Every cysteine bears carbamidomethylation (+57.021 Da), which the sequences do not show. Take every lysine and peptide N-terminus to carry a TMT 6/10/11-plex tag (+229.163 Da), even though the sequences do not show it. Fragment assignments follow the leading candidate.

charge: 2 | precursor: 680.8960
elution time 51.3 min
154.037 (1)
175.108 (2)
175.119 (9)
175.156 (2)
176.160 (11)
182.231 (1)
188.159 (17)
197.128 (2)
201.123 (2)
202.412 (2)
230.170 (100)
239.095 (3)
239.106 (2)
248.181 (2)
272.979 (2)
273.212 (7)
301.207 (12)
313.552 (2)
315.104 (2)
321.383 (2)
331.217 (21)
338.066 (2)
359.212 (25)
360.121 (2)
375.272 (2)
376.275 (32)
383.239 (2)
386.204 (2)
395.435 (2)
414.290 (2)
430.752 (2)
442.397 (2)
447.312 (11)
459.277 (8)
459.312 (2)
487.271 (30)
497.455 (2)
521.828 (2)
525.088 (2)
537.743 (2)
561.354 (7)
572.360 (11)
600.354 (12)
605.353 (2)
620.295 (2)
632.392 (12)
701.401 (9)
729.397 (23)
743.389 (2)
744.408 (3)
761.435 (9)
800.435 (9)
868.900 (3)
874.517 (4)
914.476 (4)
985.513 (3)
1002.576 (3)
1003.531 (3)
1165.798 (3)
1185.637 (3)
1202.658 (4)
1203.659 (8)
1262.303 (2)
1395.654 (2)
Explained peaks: intact tag = 230.170 | y1 = 376.275 | b2 = 487.271 | b1 = 359.212 | b4 = 729.397 | a1 = 331.217 | b3 = 600.354 | y4 = 632.392 | y2 = 447.312 | a3 = 572.360 | y5 = 761.435 | b5 = 800.435 | a4 = 701.401 | a2 = 459.277 | y3 = 561.354 | b6 = 914.476 | y6 = 874.517 | y5-NH3 = 744.408 | b7 = 985.513 | y7 = 1002.576
Possible identities:
1) EQLEANAK 99%
PTMs: only the fixed ones; Monoisotopic mass: 1359.7764 Da; Mass error: +0.8 ppm; Intensity explained: 69%; Bond coverage: 7 of 7; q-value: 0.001; Observed mass: 1359.777 Da; Stretches of unproven order: none

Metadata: The enzyme used for digestion was trypsin. Data were collected with HCD fragmentation on Q Exactive.